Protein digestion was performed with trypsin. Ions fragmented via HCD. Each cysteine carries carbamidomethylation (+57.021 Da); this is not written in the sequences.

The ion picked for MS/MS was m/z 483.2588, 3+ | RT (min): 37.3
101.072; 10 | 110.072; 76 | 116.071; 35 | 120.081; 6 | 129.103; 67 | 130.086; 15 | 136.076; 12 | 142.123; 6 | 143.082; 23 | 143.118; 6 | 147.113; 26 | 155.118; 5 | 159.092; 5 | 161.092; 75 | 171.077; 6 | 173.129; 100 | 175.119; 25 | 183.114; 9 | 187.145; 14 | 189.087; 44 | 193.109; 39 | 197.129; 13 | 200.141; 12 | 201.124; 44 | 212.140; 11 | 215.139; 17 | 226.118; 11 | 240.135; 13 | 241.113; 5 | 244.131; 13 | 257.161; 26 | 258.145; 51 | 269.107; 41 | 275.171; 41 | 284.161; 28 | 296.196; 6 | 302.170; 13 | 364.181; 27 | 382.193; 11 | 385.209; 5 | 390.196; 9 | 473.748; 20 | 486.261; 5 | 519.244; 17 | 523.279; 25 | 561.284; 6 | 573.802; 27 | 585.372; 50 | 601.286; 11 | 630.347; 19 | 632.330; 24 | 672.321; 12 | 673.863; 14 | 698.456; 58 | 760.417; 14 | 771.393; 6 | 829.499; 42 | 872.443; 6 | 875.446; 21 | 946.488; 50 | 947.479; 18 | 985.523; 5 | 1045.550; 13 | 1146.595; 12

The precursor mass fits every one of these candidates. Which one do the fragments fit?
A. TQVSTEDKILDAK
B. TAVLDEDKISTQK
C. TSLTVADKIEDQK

Answer: C
Count the b and y ions that match: 2 for A, 5 for B and 17 for C.

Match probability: 99%
Fragment annotation: [(101.072, "imm. Q"), (129.103, "y(1)-H2O"), (130.086, "y(1)-NH3"), (147.113, "y(1)"), (161.092, "a(2)"), (171.077, "b(2)-H2O"), (189.087, "b(2)"), (257.161, "y(2)-H2O"), (258.145, "y(2)-NH3"), (275.171, "y(2)"), (284.161, "b(3)-H2O"), (302.170, "b(3)"), (385.209, "b(4)-H2O"), (390.196, "y(3)"), (473.748, "y(8)²⁺"), (519.244, "y(4)"), (523.279, "y(9)²⁺"), (573.802, "y(10)²⁺"), (630.347, "y(11)²⁺"), (632.330, "y(5)"), (673.863, "y(12)²⁺"), (760.417, "y(6)"), (875.446, "y(7)"), (946.488, "y(8)"), (1045.550, "y(9)"), (1146.595, "y(10)")]